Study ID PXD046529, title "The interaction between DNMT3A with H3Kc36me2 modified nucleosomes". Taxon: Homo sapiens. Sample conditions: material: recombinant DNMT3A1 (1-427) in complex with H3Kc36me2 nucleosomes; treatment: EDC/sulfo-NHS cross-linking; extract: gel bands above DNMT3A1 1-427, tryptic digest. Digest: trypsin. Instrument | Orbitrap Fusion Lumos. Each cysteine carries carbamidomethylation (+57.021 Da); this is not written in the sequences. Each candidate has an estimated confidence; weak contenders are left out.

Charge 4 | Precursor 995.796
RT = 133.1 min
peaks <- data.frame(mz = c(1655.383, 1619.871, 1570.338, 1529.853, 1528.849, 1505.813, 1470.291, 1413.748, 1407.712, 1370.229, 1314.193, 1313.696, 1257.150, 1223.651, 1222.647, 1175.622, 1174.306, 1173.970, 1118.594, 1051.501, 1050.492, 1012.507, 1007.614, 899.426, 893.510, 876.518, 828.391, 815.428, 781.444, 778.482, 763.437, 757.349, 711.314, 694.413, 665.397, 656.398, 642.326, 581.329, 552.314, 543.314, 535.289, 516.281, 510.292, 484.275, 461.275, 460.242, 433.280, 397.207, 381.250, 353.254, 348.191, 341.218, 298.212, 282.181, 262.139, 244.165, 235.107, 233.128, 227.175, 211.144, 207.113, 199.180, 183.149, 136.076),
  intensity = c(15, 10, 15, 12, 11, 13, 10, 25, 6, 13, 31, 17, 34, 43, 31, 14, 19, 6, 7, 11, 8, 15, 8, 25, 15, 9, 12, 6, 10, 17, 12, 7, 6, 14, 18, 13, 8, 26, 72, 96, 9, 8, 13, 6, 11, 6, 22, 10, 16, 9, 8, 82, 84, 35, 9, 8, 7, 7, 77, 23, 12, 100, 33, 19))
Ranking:
1) LIAYPIAVEALSLIYNKDLLPNPPKTW[+31.9898]EEIPALDK (confidence 70%)
Neutral mass: 3979.155 Da
Assigned peaks: 136.076 = imm(Y) | 183.149 = internal-PI-CO | 199.180 = a2 | 207.113 = internal-AY-CO | 211.144 = internal-PI | 227.175 = b2 | 235.107 = internal-AY | 262.139 = y2 | 282.181 = internal-PIA | 298.212 = b3 | 348.191 = internal-IAY | 381.250 = internal-PIAV | 397.207 = internal-PALD | 433.280 = a4 | 461.275 = b4 | 510.292 = internal-PIAVE | 543.314 = y5 | 581.329 = internal-PIAVEA | 642.326 = internal-PPKTW[+31.9898] | 656.398 = y6 | 1118.594 = y19 2+ | 1173.970 = y31 3+ | 1174.306 = y31 3+ M+1 | 1175.622 = y20 2+ | 1257.150 = y21 2+ | 1313.696 = y22 2+ | 1314.193 = y22 2+ M+1 | 1370.229 = y23 2+ | 1413.748 = y24 2+ | 1470.291 = y25 2+ | 1505.813 = y26 2+ | 1570.338 = y27 2+ | 1619.871 = y28 2+ | 1655.383 = y29 2+